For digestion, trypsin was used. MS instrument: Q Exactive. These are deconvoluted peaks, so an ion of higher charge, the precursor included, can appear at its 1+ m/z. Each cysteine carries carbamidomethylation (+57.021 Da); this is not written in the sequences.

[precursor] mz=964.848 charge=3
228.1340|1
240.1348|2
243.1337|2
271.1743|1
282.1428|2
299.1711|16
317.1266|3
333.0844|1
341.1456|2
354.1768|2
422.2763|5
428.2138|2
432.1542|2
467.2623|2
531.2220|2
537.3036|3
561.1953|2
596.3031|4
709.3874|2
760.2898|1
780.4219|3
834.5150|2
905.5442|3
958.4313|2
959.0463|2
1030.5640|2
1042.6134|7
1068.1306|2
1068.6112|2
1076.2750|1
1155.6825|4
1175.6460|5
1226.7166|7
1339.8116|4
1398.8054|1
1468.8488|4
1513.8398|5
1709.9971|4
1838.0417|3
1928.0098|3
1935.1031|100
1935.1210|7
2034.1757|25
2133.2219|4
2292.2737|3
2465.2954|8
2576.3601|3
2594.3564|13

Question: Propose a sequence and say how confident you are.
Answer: NAIEDGCVVPGAGALEIAIHAALIDFKK (prob. 99%)

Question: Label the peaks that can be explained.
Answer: 1935.10 = y19, 2034.18 = y20, 299.17 = b3, 2594.36 = y25, 2465.30 = y24, 1042.61 = y9, 1226.72 = y11, 422.28 = y3, 1175.65 = y23++, 1710.00 = y16, 1468.85 = y13, 1155.68 = y10, 2133.22 = y21, 1339.81 = y12, 2576.36 = y25-H2O, 905.54 = y8, 317.13 = internal GCV, 537.30 = y4, 1838.04 = y18, 282.14 = b3-NH3, 354.18 = internal PGAGA, 432.15 = internal DGCV, 428.21 = b4, 243.13 = internal IE, 467.26 = internal PGAGAL, 958.43 = b9, 834.52 = y7, 959.05 = y19-H2O++, 760.29 = b7, 333.08 = internal DGC, 271.17 = a3

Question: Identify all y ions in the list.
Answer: y3, y4, y7, y8, y9, y10, y11, y12, y13, y16, y18, y19, y20, y21, y23, y24 and y25.